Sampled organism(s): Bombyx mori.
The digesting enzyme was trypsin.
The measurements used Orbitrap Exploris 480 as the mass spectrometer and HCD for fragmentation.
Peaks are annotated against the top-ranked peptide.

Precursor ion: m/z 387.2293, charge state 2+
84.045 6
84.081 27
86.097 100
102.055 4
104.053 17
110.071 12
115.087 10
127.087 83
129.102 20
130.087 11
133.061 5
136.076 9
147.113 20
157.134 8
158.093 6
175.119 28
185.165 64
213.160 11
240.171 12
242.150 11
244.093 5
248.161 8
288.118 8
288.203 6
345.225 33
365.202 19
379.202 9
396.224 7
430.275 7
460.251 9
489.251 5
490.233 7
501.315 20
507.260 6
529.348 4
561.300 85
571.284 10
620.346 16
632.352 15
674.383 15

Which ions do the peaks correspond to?
m/z 86.097: immonium L/I
m/z 158.093: y1-NH3
m/z 175.119: y1
m/z 185.165: a2
m/z 213.160: b2
m/z 288.118: int(TDA)
m/z 345.225: y3
m/z 460.251: y4
m/z 561.300: y5
m/z 674.383: y6

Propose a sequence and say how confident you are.
VITDAVR
P(correct): 0.98
Other candidates: none